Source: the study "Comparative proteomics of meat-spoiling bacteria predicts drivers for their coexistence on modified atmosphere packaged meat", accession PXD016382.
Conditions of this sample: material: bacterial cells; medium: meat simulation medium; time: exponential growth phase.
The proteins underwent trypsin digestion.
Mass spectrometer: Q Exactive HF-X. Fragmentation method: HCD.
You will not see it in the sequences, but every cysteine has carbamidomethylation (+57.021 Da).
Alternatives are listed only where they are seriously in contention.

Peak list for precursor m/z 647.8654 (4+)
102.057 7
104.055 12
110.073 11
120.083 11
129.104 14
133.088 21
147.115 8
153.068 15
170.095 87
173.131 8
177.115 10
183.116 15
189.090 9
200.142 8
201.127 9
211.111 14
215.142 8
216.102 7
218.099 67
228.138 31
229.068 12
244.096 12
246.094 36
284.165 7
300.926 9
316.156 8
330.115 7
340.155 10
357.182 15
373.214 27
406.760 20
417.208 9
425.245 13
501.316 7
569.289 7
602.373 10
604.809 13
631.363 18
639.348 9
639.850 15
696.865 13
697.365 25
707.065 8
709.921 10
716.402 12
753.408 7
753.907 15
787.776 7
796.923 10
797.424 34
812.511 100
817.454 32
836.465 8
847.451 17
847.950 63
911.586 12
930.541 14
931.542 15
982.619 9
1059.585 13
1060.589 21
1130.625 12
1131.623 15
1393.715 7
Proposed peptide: LNELDTENIKPTTHAVPLTNVLR
Estimated confidence: highly likely
Also possible: none close
Chemical formula: C113H190N32O37
Theoretical neutral mass: 2587.3970 Da
Precursor error: +13.7 ppm
Bond coverage: 8 of 22
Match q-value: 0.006
Taxon: Brochothrix thermosphacta
Order taken from the database: L1-N2, D5-K10, P11-H14, P17-L18, T19-R23
Ion assignments:
ion	m/z
imm. E	102.057
imm. H	110.073
a2	200.142
b2-NH3	211.111
b2	228.138
b3-NH3	340.155
b3	357.182
y7 2+	406.760
y5	602.373
y19 3+	707.065
y13 2+	709.921
y21 3+	787.776
y7	812.511
y8	911.586
y9	982.619
Probable second peptide in the scan: NMTSLDFAEITTNKPEK/3 at m/z 647.00, with y1 147.115, b2 246.094, y3 373.214, y6 716.402, y7 817.454, y8 930.541, y9 1059.585, y10 1130.625